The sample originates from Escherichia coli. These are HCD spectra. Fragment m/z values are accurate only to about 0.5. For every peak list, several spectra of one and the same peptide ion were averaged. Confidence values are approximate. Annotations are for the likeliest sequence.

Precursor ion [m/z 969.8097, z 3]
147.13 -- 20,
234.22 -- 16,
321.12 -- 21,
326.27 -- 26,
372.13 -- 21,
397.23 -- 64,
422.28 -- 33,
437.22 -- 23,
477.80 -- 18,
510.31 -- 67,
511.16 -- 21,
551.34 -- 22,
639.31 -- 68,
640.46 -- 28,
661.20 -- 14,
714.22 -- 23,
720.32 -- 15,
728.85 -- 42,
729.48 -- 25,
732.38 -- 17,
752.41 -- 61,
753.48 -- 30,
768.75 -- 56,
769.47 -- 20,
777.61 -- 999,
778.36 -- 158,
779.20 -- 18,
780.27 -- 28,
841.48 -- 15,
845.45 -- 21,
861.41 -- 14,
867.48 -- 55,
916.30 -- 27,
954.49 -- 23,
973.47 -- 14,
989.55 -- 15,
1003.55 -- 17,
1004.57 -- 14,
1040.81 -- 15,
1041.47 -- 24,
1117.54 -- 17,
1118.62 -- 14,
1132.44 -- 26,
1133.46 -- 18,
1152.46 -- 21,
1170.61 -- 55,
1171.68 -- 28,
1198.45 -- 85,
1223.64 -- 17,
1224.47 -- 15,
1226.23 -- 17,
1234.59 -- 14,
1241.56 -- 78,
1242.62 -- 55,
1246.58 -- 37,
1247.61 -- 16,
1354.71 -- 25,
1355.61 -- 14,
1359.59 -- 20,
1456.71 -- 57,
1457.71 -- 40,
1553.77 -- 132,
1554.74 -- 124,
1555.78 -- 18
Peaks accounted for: y13++ at 777.61, y13 at 1553.77, y13 iso1 at 1554.74, b12 at 1241.56, b6 at 639.31, b5 at 510.31, b4 at 397.23, b7 at 752.41, y12 at 1456.71, b12 iso1 at 1242.62, b11 at 1170.61, b8 at 867.48, y12++ at 728.85, y12 iso1 at 1457.71, y10 at 1246.58, y4 at 422.28, b7 iso1 at 753.48, b11 iso1 at 1171.68, b6 iso1 at 640.46, b3 at 326.27, b13 at 1354.71, y6 at 714.22, b9 at 954.49, y5 at 551.34, b5 iso1 at 511.16, y3 at 321.12, y1 at 147.13, y9 at 1117.54, y10 iso1 at 1247.61, y7 at 861.41, y9 iso1 at 1118.62, b13 iso1 at 1355.61
Peptide candidates:
1. DPLAIEIDSTDALPPIEQQFYETSSK | 0.99
Mods: none
Formula: C129H199N29O47
Monoisotopic mass: 2906.4073 Da
Matched intensity: 73%
Cleavages seen: 19 of 25
From protein: ATP-dependent RNA helicase DbpA (dbpA, P21693)
Protein positions: 201-226
Stretches of unproven order: D1-L3, T10-D11, P15-I16